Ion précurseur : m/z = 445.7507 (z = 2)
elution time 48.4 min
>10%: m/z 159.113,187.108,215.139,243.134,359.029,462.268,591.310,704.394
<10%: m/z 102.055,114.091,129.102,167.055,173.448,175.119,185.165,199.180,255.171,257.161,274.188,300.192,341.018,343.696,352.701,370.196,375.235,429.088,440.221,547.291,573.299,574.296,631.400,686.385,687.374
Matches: {"SVIESTVR": "very strong, 99%"}
PTMs: none; Formula: C37H67N11O14; Calculated mass: 889.4869 Da; Bond coverage: 6 of 7; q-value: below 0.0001; Protein's organism: [Clostridium] asparagiforme; Measured neutral mass: 889.487 Da
Annotated peaks:
- Imm-E, 102.055
- a2, 159.113
- y1, 175.119
- b2, 187.108
- internal IE-CO, 215.139
- internal IE, 243.134
- y2-NH3, 257.161
- y2, 274.188
- b3, 300.192
- y6-H2O++, 343.696
- y6++, 352.701
- y3, 375.235
- y4, 462.268
- y5-H2O, 573.299
- y5, 591.310
- y6-H2O, 686.385
- y6-NH3, 687.374
- y6, 704.394

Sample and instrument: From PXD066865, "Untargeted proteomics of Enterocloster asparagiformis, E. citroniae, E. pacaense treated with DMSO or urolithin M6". Experimental condition: material: cell lysate; treatment: vehicle (DMSO); time: 4 h. Protease used: trypsin. MS used: Orbitrap Fusion.